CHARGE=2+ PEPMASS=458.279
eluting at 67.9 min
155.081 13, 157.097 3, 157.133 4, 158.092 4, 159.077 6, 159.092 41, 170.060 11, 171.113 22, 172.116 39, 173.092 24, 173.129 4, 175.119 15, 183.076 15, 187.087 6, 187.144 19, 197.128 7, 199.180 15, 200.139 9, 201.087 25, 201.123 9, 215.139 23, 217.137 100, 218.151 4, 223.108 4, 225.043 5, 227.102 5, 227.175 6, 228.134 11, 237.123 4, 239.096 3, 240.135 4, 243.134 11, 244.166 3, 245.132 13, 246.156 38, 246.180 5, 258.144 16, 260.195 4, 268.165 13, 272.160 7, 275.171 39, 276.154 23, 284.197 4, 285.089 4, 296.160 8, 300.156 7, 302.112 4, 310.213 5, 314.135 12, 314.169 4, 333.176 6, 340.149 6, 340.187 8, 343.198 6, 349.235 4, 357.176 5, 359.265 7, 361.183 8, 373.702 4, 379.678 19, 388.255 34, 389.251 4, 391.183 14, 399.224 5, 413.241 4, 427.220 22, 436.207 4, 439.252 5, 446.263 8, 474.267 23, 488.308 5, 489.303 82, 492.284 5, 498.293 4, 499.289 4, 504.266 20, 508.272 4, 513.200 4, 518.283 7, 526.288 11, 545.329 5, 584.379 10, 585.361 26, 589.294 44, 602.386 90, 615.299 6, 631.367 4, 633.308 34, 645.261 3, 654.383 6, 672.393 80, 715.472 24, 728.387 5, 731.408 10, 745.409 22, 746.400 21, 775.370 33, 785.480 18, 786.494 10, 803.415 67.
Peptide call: EAILTIGAK [confident, 99%]
Modifications: none | Intensity explained: 28% | From protein: Aminotransferase (aspC2, O67864) | Species: Aquifex aeolicus
Fragment annotation: a2 173.092 | b2-H2O 183.076 | y2-H2O 200.139 | b2 201.087 | y2-NH3 201.123 | y2 218.151 | y3-NH3 258.144 | internal TIG 272.160 | y3 275.171 | b3-H2O 296.160 | b3 314.169 | internal TIGA 343.198 | y7-H2O^2+ 349.235 | y4 388.255 | y5 489.303 | y6-H2O 584.379 | y6-NH3 585.361 | y6 602.386 | y7 715.472
Probable co-eluting peptide: LGIEIDEK (2+, m/z 458.75): b2 171.113 | y2 276.154 | b3 284.197 | y3 391.183 | b4 413.241 | y4 504.266 | y5 633.308 | y7 803.415

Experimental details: Organism: Aquifex aeolicus. Experimental condition: strain: VF5; material: cells; medium: SME mineral medium with thiosulfate under H2/CO2; time: late exponential phase; extract: total protein extract (5% SDS), S-Trap digestion. The digestion used trypsin. MS instrument: Q Exactive | fragmentation: HCD.